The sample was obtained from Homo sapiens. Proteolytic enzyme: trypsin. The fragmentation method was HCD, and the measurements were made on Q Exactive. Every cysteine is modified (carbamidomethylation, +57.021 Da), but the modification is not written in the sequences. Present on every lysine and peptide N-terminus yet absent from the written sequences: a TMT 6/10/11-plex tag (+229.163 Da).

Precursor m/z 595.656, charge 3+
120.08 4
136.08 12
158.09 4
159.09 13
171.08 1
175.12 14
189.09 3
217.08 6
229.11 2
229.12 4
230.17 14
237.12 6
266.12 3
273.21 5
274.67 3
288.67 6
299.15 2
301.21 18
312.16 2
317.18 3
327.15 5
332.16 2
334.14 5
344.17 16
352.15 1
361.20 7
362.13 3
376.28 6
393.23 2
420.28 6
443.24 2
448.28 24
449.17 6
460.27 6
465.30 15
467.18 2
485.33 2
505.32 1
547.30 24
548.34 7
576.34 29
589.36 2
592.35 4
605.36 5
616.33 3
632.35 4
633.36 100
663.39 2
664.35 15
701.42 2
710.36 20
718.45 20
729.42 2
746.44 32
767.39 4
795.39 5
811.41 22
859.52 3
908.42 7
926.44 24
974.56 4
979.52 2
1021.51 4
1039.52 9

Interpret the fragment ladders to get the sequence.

The uncharged mass of the precursor at m/z 595.656 (3+) is 1783.946 Da.

y ladder from the C-terminus, baseline water + proton = 19.018:
y1 175.12: +156.10 = R
y2 361.20: +186.08 = W
y3 460.27: +99.07 = V
y4 547.30: +87.03 = S
y5 710.36: +163.06 = Y
y6 811.41: +101.05 = T
y7 926.44: +115.03 = D
y8 1039.52: +113.08 = L/I
The whole peptide (MH+) lies 745.43 above the last y ion, matching unidentified residues

b series from the N-terminal end, starting value H+ (1.007):
b1 301.21: +300.20 = A with the terminal +229.16
b2 448.28: +147.07 = F
b3 576.34: +128.06 = Q
b4 633.36: +57.02 = G
b5 746.44: +113.08 = L/I
b6 859.52: +113.08 = L/I
b7 974.56: +115.04 = D

The sequence assigned to this spectrum is AFQGLLDTYSVWR, and its computed mass is 1783.946 Da. Caveat: nothing in these steps tells L from I.

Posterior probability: 0.99
Fragment ions: 633.36 = b4+, 746.44 = b5+, 576.34 = b3+, 926.44 = y7+, 448.28 = b2+, 547.30 = y4+, 811.41 = y6+, 718.45 = a5+, 710.36 = y5+, 301.21 = b1+, 344.17 = y2-NH3+, 175.12 = y1+, 230.17 = tag ion, 159.09 = imm(W), 136.08 = imm(Y), 1039.52 = y8+, 548.34 = a3+, 361.20 = y2+, 908.42 = y7-H2O+, 420.28 = a2+, 217.08 = DT internal, 460.27 = y3+, 273.21 = a1+, 605.36 = a4+, 334.14 = TYS-H2O internal, 120.08 = imm(F), 974.56 = b7+, 229.12 = LD internal, 158.09 = y1-NH3+, 1021.51 = y8-H2O+, 616.33 = b4-NH3+, 189.09 = DT-CO internal, 859.52 = b6+, 729.42 = b5-NH3+, 443.24 = y3-NH3+, 467.18 = DTYS internal, 352.15 = TYS internal